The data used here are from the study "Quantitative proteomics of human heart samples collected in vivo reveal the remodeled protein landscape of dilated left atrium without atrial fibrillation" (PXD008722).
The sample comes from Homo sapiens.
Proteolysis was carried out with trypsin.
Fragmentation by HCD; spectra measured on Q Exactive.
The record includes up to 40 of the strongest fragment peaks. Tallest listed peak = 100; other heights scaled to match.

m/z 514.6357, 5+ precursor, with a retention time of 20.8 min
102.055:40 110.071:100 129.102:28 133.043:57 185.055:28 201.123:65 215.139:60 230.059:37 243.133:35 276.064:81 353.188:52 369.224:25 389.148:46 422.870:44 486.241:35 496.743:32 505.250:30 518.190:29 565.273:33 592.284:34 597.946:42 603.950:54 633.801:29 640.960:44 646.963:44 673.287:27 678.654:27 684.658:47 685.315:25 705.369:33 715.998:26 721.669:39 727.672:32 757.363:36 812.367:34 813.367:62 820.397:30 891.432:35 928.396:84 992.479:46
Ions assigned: imm(H) = 110.07 | b2 = 276.06 | LE-CO internal = 215.14 | a1 = 133.04 | y15^3 = 603.95 | y5^2 = 353.19 | y17^3 = 684.66 | b3 = 389.15 | y8 = 992.48 | y16^3 = 646.96 | y10^3 = 422.87 | imm(E) = 102.06 | LE internal = 243.13 | y7 = 891.43 | y4 = 592.28 | y9^2 = 565.27 | y5 = 705.37 | y8^2 = 496.74 | y18^3 = 727.67 | y6 = 820.40 | y10^2 = 633.80 | b4 = 518.19 | y1-H2O = 129.10
Top hit: C(cam)DLELETNGRDHHTADLC(cam)REK, almost certain, 99%
Modifications: carbamidomethylation on C1 and carbamidomethylation on C18 | Formula: C102H165N35O39S2 | Precursor mass error: -0.9 ppm | Cleavages seen: 12 of 20 | Source protein: Protein-glutamine gamma-glutamyltransferase 2 (TGM2, P21980) | Position in protein: 10-30 | Precursor neutral mass: 2568.142 Da | Residues the ladder does not order: C1-D2, T7-D11, C18-K21